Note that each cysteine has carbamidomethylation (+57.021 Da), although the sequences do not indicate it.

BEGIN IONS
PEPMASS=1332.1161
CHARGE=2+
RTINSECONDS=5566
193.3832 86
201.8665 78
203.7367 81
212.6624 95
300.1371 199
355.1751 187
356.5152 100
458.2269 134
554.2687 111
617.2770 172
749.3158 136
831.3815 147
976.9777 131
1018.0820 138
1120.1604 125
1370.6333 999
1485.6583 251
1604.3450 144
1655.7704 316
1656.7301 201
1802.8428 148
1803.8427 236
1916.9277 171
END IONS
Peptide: MPAWFDLFGLDPNAQEDEQGINR
Est. probability: 0.90
Modifications: none | Chemical formula: C118H171N31O38S | Monoisotopic mass: 2662.2122 Da | Precursor mass error: +2.0 ppm | Share of listed intensity explained: 61% | Backbone bonds with an ion: 6 of 22 | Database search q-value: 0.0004 | Precursor neutral mass: 2662.218 Da | Residues whose order the peaks leave open: M1-A3, W4-L7, G9-L10, P12-E16, D17-R23
Assigned peaks: 300.1371 [b(3)], 355.1751 [internal PAW], 617.2770 [internal PAWFD], 831.3815 [y(7)], 1370.6333 [y(12)], 1485.6583 [y(13)], 1655.7704 [y(15)], 1802.8428 [y(16)], 1803.8427 [y(16) M+1]

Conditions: Apparently 1 µg total protein injected on a Q Exactive with a 12 cm column at room temperature; acetic acid may have been used in extraction. Peptides were produced with trypsin as the protease. These are HCD spectra.